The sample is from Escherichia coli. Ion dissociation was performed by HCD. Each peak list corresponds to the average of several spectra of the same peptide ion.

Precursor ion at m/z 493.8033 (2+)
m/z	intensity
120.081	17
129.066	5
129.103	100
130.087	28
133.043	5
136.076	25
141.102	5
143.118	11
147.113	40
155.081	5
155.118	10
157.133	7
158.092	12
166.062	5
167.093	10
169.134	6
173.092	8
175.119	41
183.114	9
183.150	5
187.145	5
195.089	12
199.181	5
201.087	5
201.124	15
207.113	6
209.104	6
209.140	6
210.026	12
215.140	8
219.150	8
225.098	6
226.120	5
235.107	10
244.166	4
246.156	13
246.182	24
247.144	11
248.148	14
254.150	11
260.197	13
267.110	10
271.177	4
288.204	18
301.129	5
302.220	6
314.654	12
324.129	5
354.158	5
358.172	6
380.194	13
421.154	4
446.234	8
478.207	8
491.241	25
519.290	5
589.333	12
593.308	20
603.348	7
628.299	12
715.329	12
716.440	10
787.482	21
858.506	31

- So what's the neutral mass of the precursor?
  It comes to 985.592 Da, via (m/z − 1.00728) × 2.

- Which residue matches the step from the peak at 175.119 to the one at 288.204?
  The peaks are 113.085 apart, matching leucine or isoleucine (L/I) with residue mass 113.084.

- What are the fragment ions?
  175.119 = y1, 288.204 = y2, 603.348 = y5, 858.506 = y8, 271.177 = b3, 158.092 = y1-NH3, 183.114 = b2-NH3, 254.150 = b3-NH3

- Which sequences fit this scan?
  KAAITAE(me)IR
Assignment confidence: firm

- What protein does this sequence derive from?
  Large ribosomal subunit protein uL15 (rplO, P02413), residues 70 to 78.

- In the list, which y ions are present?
  y1, y2, y5 and y8.

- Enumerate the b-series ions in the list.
  b3.